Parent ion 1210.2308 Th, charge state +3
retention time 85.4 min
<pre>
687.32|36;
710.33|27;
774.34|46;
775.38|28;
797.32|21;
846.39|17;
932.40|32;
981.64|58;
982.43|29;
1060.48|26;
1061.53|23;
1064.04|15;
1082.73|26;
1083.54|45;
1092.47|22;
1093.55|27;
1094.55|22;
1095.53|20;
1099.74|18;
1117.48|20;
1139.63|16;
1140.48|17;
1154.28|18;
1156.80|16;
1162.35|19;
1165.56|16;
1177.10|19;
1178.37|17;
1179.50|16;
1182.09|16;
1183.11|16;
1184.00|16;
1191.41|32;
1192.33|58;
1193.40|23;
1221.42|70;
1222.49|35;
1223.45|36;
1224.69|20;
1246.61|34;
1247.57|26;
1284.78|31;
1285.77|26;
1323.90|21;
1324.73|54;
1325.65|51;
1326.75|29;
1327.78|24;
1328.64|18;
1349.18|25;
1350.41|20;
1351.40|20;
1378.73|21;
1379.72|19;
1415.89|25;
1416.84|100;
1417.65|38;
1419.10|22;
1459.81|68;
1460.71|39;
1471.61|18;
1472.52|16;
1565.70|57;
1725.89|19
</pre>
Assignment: SEPWPLSPSPPAPSAASDASGPYGN(deam)FGASASPWAASR, probability 45%; or SEPWPLSPSPPAPSAASDASGPYGNFGASASPWAASR with an M+1 precursor, probability 15%; or something unlisted, probability 40%
Observed mass: 3627.671 Da
Explained peaks under the best match: 1416.84 (y30++); 1192.33 (y25++); 1565.70 (y33++); 1324.73 (y28++); 774.34 (y7); 687.32 (y6); 1246.61 (b12); 932.40 (y9); 775.38 (y7 iso1); 710.33 (b6); 1247.57 (b12 iso1); 1060.48 (y11); 1349.18 (b28++); 1419.10 (b30-H2O++); 797.32 (b7); 1154.28 (b24++); 1471.61 (b31++); 1183.11 (y25-H2O++)

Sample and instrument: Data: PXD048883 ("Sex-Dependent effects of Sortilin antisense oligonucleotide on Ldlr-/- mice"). Species sampled: Mus musculus. Sample details: material: aortic arch; genotype: Ldlr knockout; medium: high-fat diet; time: 15 weeks of treatment; treatment: control antisense oligonucleotide (ASO-CT). Digestion enzyme: trypsin. Spectra were recorded on Orbitrap Fusion Lumos using CID fragmentation. The fragment scans are low resolution (about ±0.5 m/z).